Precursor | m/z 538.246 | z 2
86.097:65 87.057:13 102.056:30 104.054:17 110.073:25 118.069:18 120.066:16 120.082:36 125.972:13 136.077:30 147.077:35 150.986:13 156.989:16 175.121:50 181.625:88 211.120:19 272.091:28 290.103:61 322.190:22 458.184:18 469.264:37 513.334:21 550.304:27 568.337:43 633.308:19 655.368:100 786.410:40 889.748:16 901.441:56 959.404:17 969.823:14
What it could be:
  SSDMSVFFR 99%
Modifications: none
Intensity explained: 52%
Bonds covered: 7 of 8
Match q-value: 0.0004
Observed mass: 1074.477 Da
Annotation: 104.054 imm M; 120.082 imm F; 147.077 a2; 175.121 y1; 272.091 b3-H2O; 290.103 b3; 322.190 y2; 469.264 y3; 568.337 y4; 655.368 y5; 786.410 y6; 901.441 y7

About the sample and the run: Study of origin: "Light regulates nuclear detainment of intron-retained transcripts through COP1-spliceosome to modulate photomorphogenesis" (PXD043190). The analysed material came from Arabidopsis thaliana. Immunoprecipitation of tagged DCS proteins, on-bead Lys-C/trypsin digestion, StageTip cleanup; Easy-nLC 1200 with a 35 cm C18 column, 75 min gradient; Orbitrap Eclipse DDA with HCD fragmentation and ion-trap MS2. Sample details: genotype: DCS2 overexpression (YFP tag); treatment: immunoprecipitation bait DCS2 (YFP tag). The digest was prepared with trypsin. Fragmentation = HCD.